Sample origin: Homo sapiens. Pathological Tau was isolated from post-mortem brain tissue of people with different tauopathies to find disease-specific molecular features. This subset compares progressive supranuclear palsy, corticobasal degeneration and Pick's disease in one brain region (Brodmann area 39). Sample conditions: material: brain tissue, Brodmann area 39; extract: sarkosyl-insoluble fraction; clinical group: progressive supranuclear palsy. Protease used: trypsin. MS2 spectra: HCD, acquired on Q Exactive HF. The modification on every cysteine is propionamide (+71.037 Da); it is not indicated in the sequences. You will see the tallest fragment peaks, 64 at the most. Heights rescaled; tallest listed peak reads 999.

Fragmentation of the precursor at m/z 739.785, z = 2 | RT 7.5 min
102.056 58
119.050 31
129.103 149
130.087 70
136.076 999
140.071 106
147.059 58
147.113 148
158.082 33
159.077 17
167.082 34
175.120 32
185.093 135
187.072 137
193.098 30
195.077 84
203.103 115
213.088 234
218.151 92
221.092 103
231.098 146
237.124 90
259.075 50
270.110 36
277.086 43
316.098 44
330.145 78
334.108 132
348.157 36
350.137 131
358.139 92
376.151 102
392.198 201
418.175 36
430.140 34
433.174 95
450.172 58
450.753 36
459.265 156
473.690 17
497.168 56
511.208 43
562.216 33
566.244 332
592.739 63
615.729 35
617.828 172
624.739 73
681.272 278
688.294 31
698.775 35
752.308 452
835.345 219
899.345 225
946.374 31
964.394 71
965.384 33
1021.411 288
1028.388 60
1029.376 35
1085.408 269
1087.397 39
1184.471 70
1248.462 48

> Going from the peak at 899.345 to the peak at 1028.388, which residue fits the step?
The match is glutamate (E): gap 129.043, residue mass 129.043.

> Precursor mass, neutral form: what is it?
Evaluating 2 × (m/z − 1.00728) gives 1477.555 Da.

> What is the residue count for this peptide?
The peptide has 12 residues.

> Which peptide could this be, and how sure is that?
ETYGEM(ox)ADCCAK
Estimated confidence: 0.99

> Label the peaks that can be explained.
Y immonium 136.076, y6 752.308, y4 566.244, y9-CH4SO 1021.411, y5 681.272, y9 1085.408, b2-H2O 213.088, y7 899.345, y7-CH4SO 835.345, y3 392.198, y1-H2O 129.103, y1 147.113, b2 231.098, int(GE) 187.072, int(GEM(ox)) 334.108, int(YGE) 350.137, a2 203.103, int(YG) 221.092, b3-H2O 376.151, b4-H2O 433.174, y2 218.151, y10++ 624.739, y8-CH4SO 964.394, y10-CH4SO 1184.471, y1-NH3 130.087, y10-CH4SO++ 592.739, y8 1028.388, y7++ 450.172, a1 102.056, int(YGEM(ox)) 497.168, int(EM(ox)-H2O) 259.075, y10 1248.462, int(GEM(ox)-H2O) 316.098, int(EM(ox)) 277.086, y7-CH4SO++ 418.175, y10-H2O++ 615.729, b5-H2O 562.216, int(YG-CO) 193.098, int(GE-CO) 159.077

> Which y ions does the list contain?
y1, y2, y3, y4, y5, y6, y7, y8, y9 and y10.

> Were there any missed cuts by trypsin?
No missed sites.

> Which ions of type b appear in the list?
b2.